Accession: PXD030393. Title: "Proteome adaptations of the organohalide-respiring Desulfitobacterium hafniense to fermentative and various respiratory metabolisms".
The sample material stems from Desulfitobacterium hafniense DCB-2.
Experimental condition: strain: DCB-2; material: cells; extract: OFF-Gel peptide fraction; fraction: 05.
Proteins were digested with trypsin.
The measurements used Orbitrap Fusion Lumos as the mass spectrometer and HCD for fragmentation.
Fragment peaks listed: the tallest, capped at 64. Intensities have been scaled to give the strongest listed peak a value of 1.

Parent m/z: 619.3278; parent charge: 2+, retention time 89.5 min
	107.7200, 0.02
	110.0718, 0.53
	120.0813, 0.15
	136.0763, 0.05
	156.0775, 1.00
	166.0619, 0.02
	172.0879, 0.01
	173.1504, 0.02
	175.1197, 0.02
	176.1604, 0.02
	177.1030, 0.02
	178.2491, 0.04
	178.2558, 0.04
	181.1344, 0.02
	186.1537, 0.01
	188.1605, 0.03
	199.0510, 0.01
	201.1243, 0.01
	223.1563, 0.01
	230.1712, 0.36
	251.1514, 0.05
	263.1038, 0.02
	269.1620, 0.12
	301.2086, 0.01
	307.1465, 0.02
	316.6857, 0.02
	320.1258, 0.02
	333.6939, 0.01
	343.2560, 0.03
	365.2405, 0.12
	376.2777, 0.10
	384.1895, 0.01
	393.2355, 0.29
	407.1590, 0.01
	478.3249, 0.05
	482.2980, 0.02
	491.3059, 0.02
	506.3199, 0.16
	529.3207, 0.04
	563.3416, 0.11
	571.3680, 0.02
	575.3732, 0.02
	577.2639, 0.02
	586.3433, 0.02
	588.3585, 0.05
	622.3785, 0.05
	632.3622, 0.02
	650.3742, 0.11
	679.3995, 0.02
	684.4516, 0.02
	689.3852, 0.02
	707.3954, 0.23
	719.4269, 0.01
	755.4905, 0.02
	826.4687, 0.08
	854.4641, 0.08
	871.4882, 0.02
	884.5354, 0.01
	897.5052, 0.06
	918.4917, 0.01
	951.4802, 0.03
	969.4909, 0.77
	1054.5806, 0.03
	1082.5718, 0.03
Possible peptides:
- [+229.1629]-YLGSGFDIH (0.99)
Mods: a TMT 6/10/11-plex tag on the N-terminus | Calculated monoisotopic mass: 1236.6342 Da | Error: +5.5 ppm | Explained intensity: 84% | Taxon: Desulfitobacterium hafniense | Observed mass: 1236.641 Da | Cleavage: one end was not made by the enzyme | Order not shown by the fragments: none
Assignments: 110.0718: imm. H; 120.0813: imm. F; 136.0763: imm. Y; 156.0775: y1; 230.1712: tag ion; 251.1514: y2-H2O; 263.1038: int(FD); 269.1620: y2; 320.1258: int(GFD); 365.2405: a1; 384.1895: y3; 393.2355: b1; 407.1590: int(SGFD); 478.3249: a2; 506.3199: b2; 563.3416: b3; 622.3785: a4; 632.3622: b4-H2O; 650.3742: b4; 679.3995: a5; 689.3852: b5-H2O; 707.3954: b5; 826.4687: a6; 854.4641: b6; 951.4802: b7-H2O; 969.4909: b7; 1054.5806: a8; 1082.5718: b8